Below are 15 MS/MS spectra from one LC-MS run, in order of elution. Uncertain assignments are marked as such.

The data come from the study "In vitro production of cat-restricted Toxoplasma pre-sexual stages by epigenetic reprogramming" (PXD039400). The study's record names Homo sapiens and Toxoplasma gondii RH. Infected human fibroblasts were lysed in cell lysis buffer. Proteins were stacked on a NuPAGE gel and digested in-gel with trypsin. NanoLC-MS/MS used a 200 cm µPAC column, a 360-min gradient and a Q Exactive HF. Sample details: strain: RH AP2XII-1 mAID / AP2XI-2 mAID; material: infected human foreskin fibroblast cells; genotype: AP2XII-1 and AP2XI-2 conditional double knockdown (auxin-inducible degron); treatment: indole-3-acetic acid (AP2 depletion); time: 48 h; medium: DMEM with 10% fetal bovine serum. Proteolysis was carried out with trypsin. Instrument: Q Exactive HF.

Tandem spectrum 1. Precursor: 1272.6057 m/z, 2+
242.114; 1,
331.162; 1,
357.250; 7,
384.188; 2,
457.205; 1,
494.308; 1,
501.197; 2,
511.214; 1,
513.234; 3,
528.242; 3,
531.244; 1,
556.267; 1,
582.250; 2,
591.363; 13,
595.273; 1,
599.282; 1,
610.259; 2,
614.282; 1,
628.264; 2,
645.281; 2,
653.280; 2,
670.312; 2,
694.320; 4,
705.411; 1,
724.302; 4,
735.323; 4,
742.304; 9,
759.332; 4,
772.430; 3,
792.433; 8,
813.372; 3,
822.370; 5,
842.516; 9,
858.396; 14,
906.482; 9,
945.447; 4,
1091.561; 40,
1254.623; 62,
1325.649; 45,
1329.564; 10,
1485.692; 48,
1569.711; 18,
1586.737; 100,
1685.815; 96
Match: TSAAAENNVVTC[Carbamidomethyl]AYGQNSNPHPLK isolated at M+1
Assignment confidence: 0.99
Theoretical neutral mass: 2542.1870 Da | Explained intensity: 88% | Organism: Toxoplasma gondii | Neutral mass: 2543.197 Da (M+1 peak)
Assignments:
357.250 → y3
494.308 → y4
591.363 → y5
705.411 → y6
792.433 → y7
906.482 → y8
1091.561 → y10
1254.623 → y11
1325.649 → y12
1485.692 → y13
1586.737 → y14
1685.815 → y15
331.162 → b4
531.244 → b6
645.281 → b7
759.332 → b8
858.396 → b9
1569.711 → y14-NH3
242.114 → b3-H2O
384.188 → b5-H2O
513.234 → b6-H2O
628.264 → b7-NH3
742.304 → b8-NH3
457.205 → int. ENNV

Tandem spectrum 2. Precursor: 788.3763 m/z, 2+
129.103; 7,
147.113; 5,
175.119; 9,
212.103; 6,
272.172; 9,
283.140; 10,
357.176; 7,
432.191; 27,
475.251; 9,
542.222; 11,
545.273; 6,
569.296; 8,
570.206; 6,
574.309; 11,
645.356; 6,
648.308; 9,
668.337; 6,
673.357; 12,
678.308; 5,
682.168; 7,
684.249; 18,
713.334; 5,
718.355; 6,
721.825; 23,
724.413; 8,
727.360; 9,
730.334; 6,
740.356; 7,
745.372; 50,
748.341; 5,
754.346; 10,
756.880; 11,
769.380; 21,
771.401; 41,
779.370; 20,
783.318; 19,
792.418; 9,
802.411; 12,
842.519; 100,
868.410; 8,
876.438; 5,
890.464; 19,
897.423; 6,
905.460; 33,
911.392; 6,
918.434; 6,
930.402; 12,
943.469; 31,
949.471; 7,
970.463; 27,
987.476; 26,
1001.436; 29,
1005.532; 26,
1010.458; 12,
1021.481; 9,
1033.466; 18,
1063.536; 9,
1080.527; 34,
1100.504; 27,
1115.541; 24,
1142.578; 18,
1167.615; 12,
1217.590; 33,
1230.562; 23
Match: SC[Carbamidomethyl]NAHNVFAVGEAAK isolated at M+1
Assignment confidence: 0.99
Theoretical neutral mass: 1573.7307 Da | Explained intensity: 22% | Organism: Toxoplasma gondii | Neutral mass: 1574.738 Da (M+1 peak)
Assignments:
147.113 → y1
475.251 → y5
574.309 → y6
645.356 → y7
792.418 → y8
1005.532 → y10
1142.578 → y11
570.206 → b5
684.249 → b6
783.318 → b7
930.402 → b8
1001.436 → b9
1100.504 → b10
129.103 → y1-H2O
779.370 → parent-NH3++
357.176 → int. AVGE

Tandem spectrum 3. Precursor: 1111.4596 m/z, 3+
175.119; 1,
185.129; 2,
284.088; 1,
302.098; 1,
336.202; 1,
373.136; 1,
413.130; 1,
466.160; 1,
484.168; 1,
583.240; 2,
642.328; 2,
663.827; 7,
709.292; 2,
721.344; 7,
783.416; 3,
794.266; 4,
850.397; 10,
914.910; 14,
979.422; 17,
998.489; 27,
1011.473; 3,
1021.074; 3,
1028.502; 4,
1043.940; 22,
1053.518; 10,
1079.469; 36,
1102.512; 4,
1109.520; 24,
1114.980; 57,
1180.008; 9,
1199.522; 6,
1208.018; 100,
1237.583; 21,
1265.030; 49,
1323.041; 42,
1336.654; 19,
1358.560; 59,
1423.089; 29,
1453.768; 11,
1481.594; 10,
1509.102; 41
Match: LAEGDEADDGEAAEEEEEDEEREGIFFGSR isolated at M+2
Assignment confidence: 0.99
Theoretical neutral mass: 3329.3604 Da | Explained intensity: 69% | Organism: Toxoplasma gondii | Neutral mass: 3331.357 Da (M+2 peak)
Assignments:
175.119 → y1
783.416 → y7
663.827 → y11++
721.344 → y12++
850.397 → y14++
914.910 → y15++
979.422 → y16++
1043.940 → y17++
1079.469 → y18++
1114.980 → y19++
1208.018 → y21++
1323.041 → y23++
1358.560 → y24++
1423.089 → y25++
1509.102 → y27++
185.129 → b2
1199.522 → y21-NH3++
284.088 → int. EGD-H2O
302.098 → int. EGD
373.136 → int. AEGD

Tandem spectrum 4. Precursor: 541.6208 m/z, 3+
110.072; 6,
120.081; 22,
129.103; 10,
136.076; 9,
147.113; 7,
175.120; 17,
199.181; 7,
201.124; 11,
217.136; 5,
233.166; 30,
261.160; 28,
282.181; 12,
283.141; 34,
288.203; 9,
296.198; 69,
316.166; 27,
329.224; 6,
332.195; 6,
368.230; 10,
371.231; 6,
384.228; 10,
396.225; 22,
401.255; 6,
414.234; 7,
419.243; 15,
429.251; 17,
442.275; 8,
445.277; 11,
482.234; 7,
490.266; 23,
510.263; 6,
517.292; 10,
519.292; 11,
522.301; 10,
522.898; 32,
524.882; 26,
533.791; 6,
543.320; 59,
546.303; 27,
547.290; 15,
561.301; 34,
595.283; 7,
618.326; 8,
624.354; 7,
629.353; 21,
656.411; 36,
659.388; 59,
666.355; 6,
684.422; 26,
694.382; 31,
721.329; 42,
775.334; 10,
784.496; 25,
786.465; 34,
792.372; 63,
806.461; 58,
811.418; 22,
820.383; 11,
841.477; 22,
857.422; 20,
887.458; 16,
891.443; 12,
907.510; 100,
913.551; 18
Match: YGAALALAVAC[Carbamidomethyl]AGTGQK isolated at M+1
Assignment confidence: 0.99
Theoretical neutral mass: 1620.8294 Da | Explained intensity: 17% | Neutral mass: 1621.841 Da (M+1 peak)
Assignments:
147.113 → y1
332.195 → y3
490.266 → y5
561.301 → y6
721.329 → y7
792.372 → y8
891.443 → y9
547.290 → b6
129.103 → y1-H2O
519.292 → a6
136.076 → Y immonium

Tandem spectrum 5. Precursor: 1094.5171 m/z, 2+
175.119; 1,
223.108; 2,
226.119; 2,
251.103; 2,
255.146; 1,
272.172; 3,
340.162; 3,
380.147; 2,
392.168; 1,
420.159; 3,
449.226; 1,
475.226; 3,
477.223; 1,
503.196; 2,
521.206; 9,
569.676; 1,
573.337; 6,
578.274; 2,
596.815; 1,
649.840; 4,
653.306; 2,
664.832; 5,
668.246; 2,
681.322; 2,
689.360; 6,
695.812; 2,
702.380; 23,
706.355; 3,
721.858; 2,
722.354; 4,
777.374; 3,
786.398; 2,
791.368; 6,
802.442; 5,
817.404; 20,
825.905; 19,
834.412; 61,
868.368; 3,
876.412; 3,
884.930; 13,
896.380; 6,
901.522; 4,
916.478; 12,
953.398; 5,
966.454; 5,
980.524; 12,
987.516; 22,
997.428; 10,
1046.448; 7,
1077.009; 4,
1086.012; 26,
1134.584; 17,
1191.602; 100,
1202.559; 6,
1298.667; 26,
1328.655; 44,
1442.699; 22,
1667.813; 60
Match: C[Pyro-carbamidomethyl]YITPQNHGFAVDESTLPR
Assignment confidence: 0.70
Neutral mass: 2187.020 Da
Assignments:
175.119 → y1
272.172 → y2
573.337 → y5
702.380 → y6
817.404 → y7
916.478 → y8
987.516 → y9
1134.584 → y10
1191.602 → y11
1328.655 → y12
664.832 → y12++
1442.699 → y13
721.858 → y13++
1667.813 → y15
834.412 → y15++
884.930 → y16++
420.159 → b3
521.206 → b4
997.428 → b8
255.146 → y2-NH3
777.374 → y14-NH3++
825.905 → y15-NH3++
876.412 → y16-NH3++
503.196 → b4-H2O
392.168 → a3
1086.012 → parent-NH3++
226.119 → int. PQ
340.162 → int. PQN
477.223 → int. PQNH

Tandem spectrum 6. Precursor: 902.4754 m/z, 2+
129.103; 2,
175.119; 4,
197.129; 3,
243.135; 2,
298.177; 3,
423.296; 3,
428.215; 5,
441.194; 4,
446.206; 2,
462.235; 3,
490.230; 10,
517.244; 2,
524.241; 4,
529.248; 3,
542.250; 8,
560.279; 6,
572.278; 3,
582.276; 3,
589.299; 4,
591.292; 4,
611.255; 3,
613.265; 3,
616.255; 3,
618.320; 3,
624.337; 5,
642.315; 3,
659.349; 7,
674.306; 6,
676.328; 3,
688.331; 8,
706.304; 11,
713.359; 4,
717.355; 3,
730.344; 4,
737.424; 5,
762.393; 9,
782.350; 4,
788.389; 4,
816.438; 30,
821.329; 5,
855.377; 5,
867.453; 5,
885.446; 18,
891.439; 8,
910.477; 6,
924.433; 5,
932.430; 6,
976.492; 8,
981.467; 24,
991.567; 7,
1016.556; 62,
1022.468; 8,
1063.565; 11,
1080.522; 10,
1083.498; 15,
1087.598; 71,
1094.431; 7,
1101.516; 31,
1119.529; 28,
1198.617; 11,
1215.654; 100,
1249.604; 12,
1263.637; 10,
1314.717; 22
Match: TGIW[Dioxidation]VQAISPTC[Carbamidomethyl]AVIR
Assignment confidence: 0.40
Neutral mass: 1802.936 Da
Assignments:
175.119 → y1
816.438 → y7
1016.556 → y9
1087.598 → y10
1215.654 → y11
1314.717 → y12
490.230 → b4
589.299 → b5
717.355 → b6
788.389 → b7
1198.617 → y11-NH3
462.235 → a4
298.177 → int. ISP
446.206 → int. W[Dioxidation]VQ
517.244 → int. W[Dioxidation]VQA
529.248 → int. PTC[Carbamidomethyl]AV

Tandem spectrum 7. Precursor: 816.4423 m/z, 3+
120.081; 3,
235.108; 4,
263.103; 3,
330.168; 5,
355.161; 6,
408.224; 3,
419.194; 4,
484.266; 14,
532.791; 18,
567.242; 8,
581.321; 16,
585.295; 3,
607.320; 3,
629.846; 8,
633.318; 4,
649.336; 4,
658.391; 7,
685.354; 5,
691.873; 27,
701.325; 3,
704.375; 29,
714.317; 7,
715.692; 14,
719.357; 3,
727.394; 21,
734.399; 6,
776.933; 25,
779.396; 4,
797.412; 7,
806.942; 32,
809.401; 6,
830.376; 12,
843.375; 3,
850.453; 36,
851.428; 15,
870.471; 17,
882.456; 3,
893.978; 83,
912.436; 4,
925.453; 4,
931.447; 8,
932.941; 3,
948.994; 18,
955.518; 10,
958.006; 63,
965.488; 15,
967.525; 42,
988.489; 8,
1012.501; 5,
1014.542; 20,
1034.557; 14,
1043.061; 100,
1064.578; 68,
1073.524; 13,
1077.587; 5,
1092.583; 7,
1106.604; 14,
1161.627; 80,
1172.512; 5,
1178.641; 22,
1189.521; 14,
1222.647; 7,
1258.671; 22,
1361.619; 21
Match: DFVGLQSFVAPSSRPVSELPASR isolated at M+1
Assignment confidence: 0.90
Theoretical neutral mass: 2445.2652 Da | Explained intensity: 42% | Organism: Toxoplasma gondii | Neutral mass: 2446.305 Da (M+1 peak)
Assignments:
955.518 → y9
691.873 → y13++
727.394 → y14++
776.933 → y15++
850.453 → y16++
893.978 → y17++
958.006 → y18++
1014.542 → y19++
1043.061 → y20++
1092.583 → y21++
263.103 → b2
419.194 → b4
948.994 → y18-H2O++
1034.557 → y20-NH3++
235.108 → a2
330.168 → int. SEL
120.081 → F immonium

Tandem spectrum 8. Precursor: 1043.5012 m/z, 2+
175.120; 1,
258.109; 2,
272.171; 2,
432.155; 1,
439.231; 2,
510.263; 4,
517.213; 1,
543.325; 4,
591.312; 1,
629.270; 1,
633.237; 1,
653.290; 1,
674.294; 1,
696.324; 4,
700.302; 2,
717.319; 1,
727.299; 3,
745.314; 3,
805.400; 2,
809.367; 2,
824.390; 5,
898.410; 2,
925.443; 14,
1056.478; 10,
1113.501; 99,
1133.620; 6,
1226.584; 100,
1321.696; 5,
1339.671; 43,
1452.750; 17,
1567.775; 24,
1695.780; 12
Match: AEGMQDLIIGMTQGEAYTR isolated at M+2
Assignment confidence: 0.99
Theoretical neutral mass: 2082.9714 Da | Explained intensity: 88% | Neutral mass: 2084.988 Da (M+2 peak)
Assignments:
175.120 → y1
439.231 → y3
510.263 → y4
696.324 → y6
824.390 → y7
925.443 → y8
1056.478 → y9
1113.501 → y10
1226.584 → y11
1339.671 → y12
1452.750 → y13
1567.775 → y14
258.109 → b3
517.213 → b5
745.314 → b7
727.299 → b7-H2O
432.155 → int. GMQD

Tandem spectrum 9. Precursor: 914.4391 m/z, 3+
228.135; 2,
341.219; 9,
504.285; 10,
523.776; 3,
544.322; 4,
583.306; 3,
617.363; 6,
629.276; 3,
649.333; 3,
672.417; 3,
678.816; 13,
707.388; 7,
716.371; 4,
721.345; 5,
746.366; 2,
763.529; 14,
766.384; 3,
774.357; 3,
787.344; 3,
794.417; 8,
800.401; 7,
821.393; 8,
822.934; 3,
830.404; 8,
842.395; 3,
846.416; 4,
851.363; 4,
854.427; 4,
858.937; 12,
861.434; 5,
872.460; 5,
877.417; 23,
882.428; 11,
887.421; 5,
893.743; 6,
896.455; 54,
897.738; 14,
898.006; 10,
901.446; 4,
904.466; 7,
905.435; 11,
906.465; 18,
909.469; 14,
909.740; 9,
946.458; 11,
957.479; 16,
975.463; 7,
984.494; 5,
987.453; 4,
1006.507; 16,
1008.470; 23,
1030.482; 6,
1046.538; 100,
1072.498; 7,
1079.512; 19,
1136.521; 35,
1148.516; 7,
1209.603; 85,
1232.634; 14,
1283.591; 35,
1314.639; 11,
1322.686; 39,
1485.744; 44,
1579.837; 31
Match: DVKDHSNENFAVVFGAMGVNMETAR isolated at M+3
Assignment confidence: 0.90
Theoretical neutral mass: 2737.2588 Da | Explained intensity: 20% | Organism: Toxoplasma gondii | Neutral mass: 2740.295 Da (M+3 peak)
Assignments:
877.417 → y8
1008.470 → y9
1079.512 → y10
1136.521 → y11
1283.591 → y12
1072.498 → y20++
629.276 → b11++
678.816 → b12++
830.404 → b15++
821.393 → b15-H2O++

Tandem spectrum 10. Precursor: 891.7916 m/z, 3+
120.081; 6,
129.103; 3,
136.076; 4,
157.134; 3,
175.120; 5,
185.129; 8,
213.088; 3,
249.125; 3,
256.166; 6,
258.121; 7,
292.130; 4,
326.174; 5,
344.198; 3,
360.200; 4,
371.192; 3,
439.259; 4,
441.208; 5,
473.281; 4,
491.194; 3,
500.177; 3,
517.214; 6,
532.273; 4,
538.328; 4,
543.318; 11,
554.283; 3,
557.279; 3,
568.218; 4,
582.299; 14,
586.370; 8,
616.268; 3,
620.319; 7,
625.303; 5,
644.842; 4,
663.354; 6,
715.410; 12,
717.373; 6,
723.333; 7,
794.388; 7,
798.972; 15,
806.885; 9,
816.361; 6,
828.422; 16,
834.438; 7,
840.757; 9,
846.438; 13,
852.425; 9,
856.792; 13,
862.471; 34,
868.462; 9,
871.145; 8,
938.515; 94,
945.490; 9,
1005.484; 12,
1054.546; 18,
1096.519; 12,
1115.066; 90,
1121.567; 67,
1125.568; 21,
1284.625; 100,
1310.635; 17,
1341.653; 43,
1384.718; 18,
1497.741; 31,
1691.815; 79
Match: LAAADPDILVGHNVYGSDFELLGQR isolated at M+3
Assignment confidence: 0.99
Theoretical neutral mass: 2669.3449 Da | Explained intensity: 50% | Organism: Toxoplasma gondii | Neutral mass: 2672.353 Da (M+3 peak)
Assignments:
175.120 → y1
360.200 → y3
473.281 → y4
586.370 → y5
715.410 → y6
862.471 → y7
1121.567 → y10
1284.625 → y11
1497.741 → y13
1691.815 → y15
1115.066 → y20++
185.129 → b2
256.166 → b3
157.134 → a2
213.088 → int. DP
326.174 → int. PDI
439.259 → int. PDIL
538.328 → int. PDILV
120.081 → F immonium
136.076 → Y immonium

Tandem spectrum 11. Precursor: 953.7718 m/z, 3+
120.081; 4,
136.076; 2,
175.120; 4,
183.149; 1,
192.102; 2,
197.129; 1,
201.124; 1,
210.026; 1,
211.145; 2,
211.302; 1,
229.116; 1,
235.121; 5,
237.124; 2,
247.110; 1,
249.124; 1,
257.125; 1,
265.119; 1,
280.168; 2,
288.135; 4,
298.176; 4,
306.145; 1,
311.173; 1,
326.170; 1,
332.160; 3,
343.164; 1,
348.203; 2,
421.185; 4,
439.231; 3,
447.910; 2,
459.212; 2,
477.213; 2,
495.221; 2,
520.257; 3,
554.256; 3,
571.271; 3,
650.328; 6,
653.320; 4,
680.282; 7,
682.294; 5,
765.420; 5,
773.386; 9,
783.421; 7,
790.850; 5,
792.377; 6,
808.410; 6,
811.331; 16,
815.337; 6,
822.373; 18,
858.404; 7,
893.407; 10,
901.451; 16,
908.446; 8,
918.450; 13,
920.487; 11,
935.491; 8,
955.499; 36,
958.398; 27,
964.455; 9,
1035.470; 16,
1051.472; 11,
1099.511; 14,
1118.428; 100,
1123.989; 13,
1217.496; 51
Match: YTFTVPHLPAEQ[Deamidated]QQVC[Carbamidomethyl]FMC[Carbamidomethyl]VMDR isolated at M+1
Assignment confidence: 0.30
Could also be: YTFTVPHLPAEQQQVC[Carbamidomethyl]FMC[Carbamidomethyl]VMDR isolated at M+2, probability 0.25; YTFTVPHLPAEQQ[Deamidated]QVC[Carbamidomethyl]FMC[Carbamidomethyl]VMDR isolated at M+1, probability 0.20; YTFTVPHLPAEQQQ[Deamidated]VC[Carbamidomethyl]FMC[Carbamidomethyl]VMDR isolated at M+1, probability 0.15
Organism: Toxoplasma gondii | Neutral mass: 2858.294 Da (M+1 peak)
Assignments, assuming the first:
175.120 → y1
421.185 → y3
520.257 → y4
680.282 → y5
811.331 → y6
958.398 → y7
1118.428 → y8
1217.496 → y9
1123.989 → y18++
265.119 → b2
247.110 → b2-H2O
495.221 → b4-H2O
237.124 → a2
183.149 → int. LP-CO
197.129 → int. VP
201.124 → int. TV
211.145 → int. LP
235.121 → int. PH
249.124 → int. TF
257.125 → int. QQ
280.168 → int. TVP-H2O
298.176 → int. TVP
348.203 → int. PHL
120.081 → F immonium
136.076 → Y immonium

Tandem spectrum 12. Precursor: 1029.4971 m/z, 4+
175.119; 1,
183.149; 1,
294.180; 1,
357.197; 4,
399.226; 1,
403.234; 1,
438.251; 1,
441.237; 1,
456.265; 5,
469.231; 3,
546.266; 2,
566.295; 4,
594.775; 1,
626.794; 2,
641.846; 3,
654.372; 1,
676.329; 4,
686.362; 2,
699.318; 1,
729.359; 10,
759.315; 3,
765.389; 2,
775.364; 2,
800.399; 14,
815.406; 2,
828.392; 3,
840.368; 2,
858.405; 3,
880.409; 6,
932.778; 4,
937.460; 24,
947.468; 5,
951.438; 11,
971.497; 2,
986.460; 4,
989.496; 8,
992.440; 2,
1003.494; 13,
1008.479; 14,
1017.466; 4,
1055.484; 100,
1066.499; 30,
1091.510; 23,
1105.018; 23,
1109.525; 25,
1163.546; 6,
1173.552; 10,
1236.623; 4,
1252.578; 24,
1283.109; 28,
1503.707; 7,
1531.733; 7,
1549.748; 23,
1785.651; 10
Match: VGIEQTHDAGTPITEPMKVPLLC[Carbamidomethyl]C[Carbamidomethyl]DVWEHAYYLDR isolated at M+1
Assignment confidence: 0.99
Theoretical neutral mass: 4112.9434 Da | Explained intensity: 77% | Organism: Toxoplasma gondii | Neutral mass: 4113.959 Da (M+1 peak)
Assignments:
175.119 → y1
403.234 → y3
566.295 → y4
729.359 → y5
800.399 → y6
937.460 → y7
469.231 → y7++
1066.499 → y8
1252.578 → y9
626.794 → y9++
676.329 → y10++
1055.484 → y16++
1105.018 → y17++
1283.109 → y20++
399.226 → b4
765.389 → b7
880.409 → b8
1008.479 → b10
1109.525 → b11
1549.748 → b15
1091.510 → b11-H2O
546.266 → b11-H2O++
1531.733 → b15-H2O
815.406 → b16-NH3++
357.197 → int. PMK
441.237 → int. PITE
456.265 → int. PMKV
759.315 → int. PLLC[Carbamidomethyl]C[Carbamidomethyl]D

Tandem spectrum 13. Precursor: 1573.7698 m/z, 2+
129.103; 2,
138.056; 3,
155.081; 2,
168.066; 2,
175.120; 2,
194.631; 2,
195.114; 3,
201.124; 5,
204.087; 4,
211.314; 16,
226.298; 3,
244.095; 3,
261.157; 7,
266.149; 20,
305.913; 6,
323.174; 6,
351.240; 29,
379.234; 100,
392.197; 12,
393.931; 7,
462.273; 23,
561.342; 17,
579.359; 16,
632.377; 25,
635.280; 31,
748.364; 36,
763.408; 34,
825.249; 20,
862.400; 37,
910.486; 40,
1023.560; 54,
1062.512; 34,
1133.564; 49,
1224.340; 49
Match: TVPPALPGVMFLSGGQSEEDASLNLNEMNK isolated at M+1
Assignment confidence: 0.90
Theoretical neutral mass: 3144.5108 Da | Explained intensity: 52% | Organism: Toxoplasma gondii | Neutral mass: 3145.525 Da (M+1 peak)
Assignments:
261.157 → y2
392.197 → y3
635.280 → y5
748.364 → y6
862.400 → y7
1062.512 → y9
1133.564 → y10
201.124 → b2
579.359 → b6
129.103 → y1-H2O
561.342 → b6-H2O
266.149 → int. PPA
379.234 → int. PPAL

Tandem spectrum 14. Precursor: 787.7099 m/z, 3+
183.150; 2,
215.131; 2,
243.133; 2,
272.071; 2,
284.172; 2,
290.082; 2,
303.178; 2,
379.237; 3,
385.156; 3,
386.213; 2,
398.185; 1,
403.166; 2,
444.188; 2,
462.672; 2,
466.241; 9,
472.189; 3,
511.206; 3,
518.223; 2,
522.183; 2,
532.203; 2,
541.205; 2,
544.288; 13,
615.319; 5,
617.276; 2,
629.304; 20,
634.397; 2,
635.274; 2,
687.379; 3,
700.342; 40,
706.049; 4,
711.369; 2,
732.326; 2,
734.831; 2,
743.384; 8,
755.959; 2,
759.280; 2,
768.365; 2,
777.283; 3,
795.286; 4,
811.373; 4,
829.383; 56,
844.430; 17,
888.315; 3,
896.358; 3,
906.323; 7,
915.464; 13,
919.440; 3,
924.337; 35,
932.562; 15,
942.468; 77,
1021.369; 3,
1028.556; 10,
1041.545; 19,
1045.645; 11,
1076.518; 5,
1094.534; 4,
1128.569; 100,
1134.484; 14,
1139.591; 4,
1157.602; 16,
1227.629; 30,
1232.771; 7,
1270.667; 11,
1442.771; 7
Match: EC[Carbamidomethyl]LSSW[Dioxidation]EPLVSVLEAYYAGR
Assignment confidence: 0.85
Theoretical neutral mass: 2360.0995 Da | Explained intensity: 67% | Organism: Toxoplasma gondii | Neutral mass: 2360.108 Da
Assignments:
303.178 → y3
466.241 → y4
629.304 → y5
700.342 → y6
829.383 → y7
942.468 → y8
1041.545 → y9
1128.569 → y10
1227.629 → y11
290.082 → b2
403.166 → b3
924.337 → b7
1134.484 → b9
811.373 → y7-H2O
272.071 → b2-H2O
385.156 → b3-H2O
472.189 → b4-H2O
777.283 → b6-H2O
906.323 → b7-H2O
243.133 → int. LE
522.183 → int. SSW[Dioxidation]E
532.203 → int. SW[Dioxidation]EP

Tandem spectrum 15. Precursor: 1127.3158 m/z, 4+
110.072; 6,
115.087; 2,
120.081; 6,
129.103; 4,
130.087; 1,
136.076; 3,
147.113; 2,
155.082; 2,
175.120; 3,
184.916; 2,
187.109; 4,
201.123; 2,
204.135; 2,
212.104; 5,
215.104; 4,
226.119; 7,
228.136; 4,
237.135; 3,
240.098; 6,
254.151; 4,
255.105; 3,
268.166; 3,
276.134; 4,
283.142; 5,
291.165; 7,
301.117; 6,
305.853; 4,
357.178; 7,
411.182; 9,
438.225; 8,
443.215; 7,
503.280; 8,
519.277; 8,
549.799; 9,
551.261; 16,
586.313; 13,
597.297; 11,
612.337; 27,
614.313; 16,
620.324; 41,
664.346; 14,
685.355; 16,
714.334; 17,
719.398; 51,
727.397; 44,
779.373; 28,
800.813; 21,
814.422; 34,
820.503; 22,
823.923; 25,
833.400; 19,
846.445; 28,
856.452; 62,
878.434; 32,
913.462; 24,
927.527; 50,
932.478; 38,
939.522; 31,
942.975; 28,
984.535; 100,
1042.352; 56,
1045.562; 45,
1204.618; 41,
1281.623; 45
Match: KEEQVISLGPQVAEGENVFGVC[Carbamidomethyl]HIFASFNDTFVHVTDLSGK isolated at M+1
Assignment confidence: 0.90
Theoretical neutral mass: 4504.2009 Da | Explained intensity: 38% | Neutral mass: 4505.234 Da (M+1 peak)
Assignments:
147.113 → y1
204.135 → y2
291.165 → y3
519.277 → y5
620.324 → y6
719.398 → y7
856.452 → y8
614.313 → b5
727.397 → b6
814.422 → b7
984.535 → b9
129.103 → y1-H2O
130.087 → y1-NH3
187.109 → y2-NH3
155.082 → int. GP
201.123 → int. IS
226.119 → int. PQ
228.136 → int. QV
237.135 → int. VH
268.166 → int. LGP
283.142 → int. GPQ
301.117 → int. GEN
357.178 → int. EQV
411.182 → int. C[Carbamidomethyl]HI
110.072 → H immonium
120.081 → F immonium